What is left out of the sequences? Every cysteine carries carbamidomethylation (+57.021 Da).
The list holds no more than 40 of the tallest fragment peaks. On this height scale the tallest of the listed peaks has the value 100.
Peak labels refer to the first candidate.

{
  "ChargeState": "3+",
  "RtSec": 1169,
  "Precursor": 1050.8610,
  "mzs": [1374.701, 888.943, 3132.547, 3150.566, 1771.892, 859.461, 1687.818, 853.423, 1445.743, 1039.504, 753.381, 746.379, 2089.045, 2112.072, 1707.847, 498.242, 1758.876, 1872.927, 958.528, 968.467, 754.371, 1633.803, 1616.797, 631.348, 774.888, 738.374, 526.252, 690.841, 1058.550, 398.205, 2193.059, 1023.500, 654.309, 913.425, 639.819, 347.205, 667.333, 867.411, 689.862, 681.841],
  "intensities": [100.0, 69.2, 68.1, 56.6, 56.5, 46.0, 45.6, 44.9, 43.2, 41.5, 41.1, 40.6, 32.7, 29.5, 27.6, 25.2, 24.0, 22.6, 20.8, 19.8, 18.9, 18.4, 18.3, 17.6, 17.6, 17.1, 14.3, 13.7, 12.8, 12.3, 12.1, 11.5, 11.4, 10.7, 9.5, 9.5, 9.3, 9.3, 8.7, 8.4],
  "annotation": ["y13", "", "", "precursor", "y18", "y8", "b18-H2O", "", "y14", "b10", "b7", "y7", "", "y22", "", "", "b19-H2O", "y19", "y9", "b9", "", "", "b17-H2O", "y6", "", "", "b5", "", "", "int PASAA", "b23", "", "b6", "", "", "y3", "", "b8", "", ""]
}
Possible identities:
1) EEAPVQVNTAPAATPASAAPSMTVIDNGITAR	90%
Modifications: none
Monoisotopic mass: 3149.5663 Da
Species: Akkermansia muciniphila
Precursor neutral mass: 3149.561 Da

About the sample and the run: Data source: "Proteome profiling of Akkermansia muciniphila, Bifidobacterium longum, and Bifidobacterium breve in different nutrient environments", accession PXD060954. The sample is from Akkermansia muciniphila ATCC BAA-835. Experimental condition: strain: ATCC BAA-835; treatment: monoculture; medium: BHI base medium; material: cell pellet; time: 24 h. The digesting enzyme was trypsin. Spectrometer: timsTOF Pro.